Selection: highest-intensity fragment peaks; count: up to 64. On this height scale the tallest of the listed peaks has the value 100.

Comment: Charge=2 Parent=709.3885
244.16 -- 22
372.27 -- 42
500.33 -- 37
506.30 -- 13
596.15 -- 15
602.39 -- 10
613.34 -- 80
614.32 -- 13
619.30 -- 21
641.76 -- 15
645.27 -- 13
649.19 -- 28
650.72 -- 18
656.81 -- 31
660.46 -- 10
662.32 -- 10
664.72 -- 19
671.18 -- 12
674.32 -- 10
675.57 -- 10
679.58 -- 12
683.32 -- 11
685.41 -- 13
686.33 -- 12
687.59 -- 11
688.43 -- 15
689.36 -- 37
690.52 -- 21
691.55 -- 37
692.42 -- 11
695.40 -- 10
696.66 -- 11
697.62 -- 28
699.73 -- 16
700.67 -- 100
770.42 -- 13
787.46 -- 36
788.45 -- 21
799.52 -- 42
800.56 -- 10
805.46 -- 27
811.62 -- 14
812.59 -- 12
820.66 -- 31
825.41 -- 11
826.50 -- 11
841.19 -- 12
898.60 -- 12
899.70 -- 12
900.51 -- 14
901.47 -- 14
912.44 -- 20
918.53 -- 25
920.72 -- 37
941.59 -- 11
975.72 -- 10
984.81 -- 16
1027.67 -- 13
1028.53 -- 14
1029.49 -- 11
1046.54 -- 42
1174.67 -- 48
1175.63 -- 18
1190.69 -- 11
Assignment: LNYDLSVLQKPQ, 0.99
Mods: none
Formula: C64H104N16O20
Calculated mass: 1416.7613 Da
Share of listed intensity explained: 57%
Bond coverage: 8 of 11
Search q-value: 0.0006
Protein: Olfactomedin-4 (OLFM4, Q6UX06)
Precursor neutral mass: 1416.762 Da
Specificity: one end was not made by the enzyme
Identified fragments:
y2 244.16
y3 372.27
y4 500.33
b4 506.30
b5-17 602.39
y5 613.34
y5 isotope 614.32
b5 619.30
b6-18 688.43
b6-17 689.36
b6-17 isotope 690.52
y6-17 695.40
parent-18^2+ 700.67
b7-18 787.46
y7 799.52
y7 isotope 800.56
b7 805.46
b8-18 900.51
b8-17 901.47
y8 912.44
b8 918.53
y9 1027.67
b9-18 1028.53
b9-18 isotope 1029.49
b9 1046.54
b10 1174.67
b10 isotope 1175.63
y10 1190.69

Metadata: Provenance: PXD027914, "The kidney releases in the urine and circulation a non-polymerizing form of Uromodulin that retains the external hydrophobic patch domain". The specimen is from Homo sapiens. Conditions of this sample: method: Orbitrap Fusion Lumos, trypsin digest, CID. Enzyme used for proteolysis: trypsin. The fragmentation method was CID. Low-resolution MS/MS; allow 0.5 m/z on fragment masses.